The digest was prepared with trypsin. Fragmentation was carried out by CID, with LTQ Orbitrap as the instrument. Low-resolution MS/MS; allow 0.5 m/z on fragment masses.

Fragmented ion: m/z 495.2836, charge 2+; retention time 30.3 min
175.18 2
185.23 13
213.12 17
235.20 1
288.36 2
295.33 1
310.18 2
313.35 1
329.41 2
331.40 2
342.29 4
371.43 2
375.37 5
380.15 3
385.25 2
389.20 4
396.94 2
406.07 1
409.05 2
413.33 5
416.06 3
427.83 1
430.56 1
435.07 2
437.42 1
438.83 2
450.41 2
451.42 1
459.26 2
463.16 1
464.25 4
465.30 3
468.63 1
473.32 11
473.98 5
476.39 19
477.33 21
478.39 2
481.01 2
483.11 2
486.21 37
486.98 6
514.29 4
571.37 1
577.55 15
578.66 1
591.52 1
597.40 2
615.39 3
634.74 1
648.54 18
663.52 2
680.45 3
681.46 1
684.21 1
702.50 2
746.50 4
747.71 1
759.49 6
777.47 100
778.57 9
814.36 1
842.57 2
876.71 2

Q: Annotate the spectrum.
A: a2 at 185.23, b2 at 213.12, b3 at 342.29, y3 at 375.37, y7 2+ at 389.20, b4 at 413.33, y4 at 476.39, p-H2O 2+ at 486.21, b5 at 514.29, y5 at 577.55, y5 isotope at 578.66, b6 at 615.39, y6 at 648.54, b7 at 702.50, y7-H2O at 759.49, y7 at 777.47, y7 isotope at 778.57

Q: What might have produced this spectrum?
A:
#1 IVEATTSLR (0.99)

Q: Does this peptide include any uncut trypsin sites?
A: Missed sites: 0.

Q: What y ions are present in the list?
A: y3, y4, y5, y6 and y7.